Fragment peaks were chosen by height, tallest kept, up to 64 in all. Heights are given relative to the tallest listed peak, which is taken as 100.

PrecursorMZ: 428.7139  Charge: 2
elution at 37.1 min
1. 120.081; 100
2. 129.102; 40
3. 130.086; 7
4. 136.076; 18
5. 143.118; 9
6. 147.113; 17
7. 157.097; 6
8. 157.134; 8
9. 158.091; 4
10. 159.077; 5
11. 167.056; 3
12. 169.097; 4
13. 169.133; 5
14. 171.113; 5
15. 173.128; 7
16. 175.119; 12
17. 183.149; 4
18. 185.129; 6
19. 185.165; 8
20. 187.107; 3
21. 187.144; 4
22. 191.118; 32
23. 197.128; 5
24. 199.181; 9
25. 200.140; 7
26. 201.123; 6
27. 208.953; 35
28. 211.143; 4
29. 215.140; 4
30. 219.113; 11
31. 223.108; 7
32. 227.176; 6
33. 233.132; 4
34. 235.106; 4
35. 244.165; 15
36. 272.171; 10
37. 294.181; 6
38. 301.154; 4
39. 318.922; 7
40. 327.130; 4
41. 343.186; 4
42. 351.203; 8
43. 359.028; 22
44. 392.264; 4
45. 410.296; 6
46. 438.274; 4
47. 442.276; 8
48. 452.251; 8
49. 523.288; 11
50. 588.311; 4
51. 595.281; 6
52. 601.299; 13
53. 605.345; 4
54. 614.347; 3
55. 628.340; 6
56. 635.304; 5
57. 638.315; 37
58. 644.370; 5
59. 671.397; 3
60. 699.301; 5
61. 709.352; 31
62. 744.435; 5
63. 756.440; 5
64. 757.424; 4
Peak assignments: 147.113 = y(1) +K, 294.181 = y(2) +F, 351.203 = y(3) +G, 452.251 = y(4) +T, 523.288 = y(5) +A, 638.315 = y(6) +D, 709.352 = y(7) +A, 219.113 = b(2) +FA, 129.102 = y(1)-H2O, 130.086 = y(1)-NH3, 191.118 = a(2), 159.077 = int(TG), 120.081 = immonium F
ID: FADATGFK (near certain)
Modified residues: none; Calculated monoisotopic mass: 855.4127 Da; Mass error: +0.7 ppm; Matched intensity: 47%; Cleavages seen: 7 of 7; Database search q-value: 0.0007; Measured neutral mass: 855.413 Da; Order not fixed by the main ion series: none

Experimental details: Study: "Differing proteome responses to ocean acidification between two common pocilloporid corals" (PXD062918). Taxonomy: Stylophora pistillata. Recorded for this sample: material: whole body tissue; treatment: seawater pCO2 ~480 ppm (control); time: 62 days; medium: seawater at 28 C; method: Q Exactive HF, label-free. Cleavage enzyme: trypsin. Peptide fragmentation: HCD.